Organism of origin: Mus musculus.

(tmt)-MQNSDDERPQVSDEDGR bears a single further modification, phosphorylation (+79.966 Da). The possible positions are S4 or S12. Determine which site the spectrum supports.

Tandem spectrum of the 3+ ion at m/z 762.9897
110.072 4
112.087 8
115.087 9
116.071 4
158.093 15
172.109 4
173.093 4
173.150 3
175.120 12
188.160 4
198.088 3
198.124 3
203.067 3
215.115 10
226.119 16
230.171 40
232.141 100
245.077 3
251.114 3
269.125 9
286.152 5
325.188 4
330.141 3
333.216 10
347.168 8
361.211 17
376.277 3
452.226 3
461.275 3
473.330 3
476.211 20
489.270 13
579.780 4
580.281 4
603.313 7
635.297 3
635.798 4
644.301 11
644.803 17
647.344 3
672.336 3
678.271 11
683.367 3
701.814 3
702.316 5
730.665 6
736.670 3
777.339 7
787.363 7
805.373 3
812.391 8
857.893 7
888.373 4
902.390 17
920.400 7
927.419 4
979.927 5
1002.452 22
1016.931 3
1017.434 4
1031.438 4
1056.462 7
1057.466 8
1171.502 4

The site is S4, and the peptide is written (tmt)-MQNS(ph)DDERPQVSDEDGR. Take y11++ at 644.301, y6 at 678.271 and y9 at 1002.452: this evidence fits S4 and not S12.

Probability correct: 99%
Peak labels: 112.09 is immonium R-NH3, 158.09 is y1-NH3, 175.12 is y1, 198.12 is int(PQ-CO), 203.07 is int(SD), 215.12 is y2-NH3, 226.12 is int(PQ), 230.17 is cleaved tag, 232.14 is y2, 245.08 is int(DE), 286.15 is int(ER), 325.19 is int(PQV), 330.14 is y3-NH3, 333.22 is a1, 347.17 is y3, 361.21 is b1, 461.28 is a2, 476.21 is y4, 489.27 is b2, 579.78 is y10++, 580.28 is y10++ 13C, 603.31 is b3, 635.30 is y11-H2O++, 635.80 is y11-H2O++ 13C, 644.30 is y11++, 644.80 is y11++ 13C, 672.34 is b4-H3PO4, 678.27 is y6, 701.81 is y12++, 702.32 is y12++ 13C, 777.34 is y7, 787.36 is b5-H3PO4, 888.37 is y8-NH3, 902.39 is b6-H3PO4, 1002.45 is y9, 1031.44 is b7-H3PO4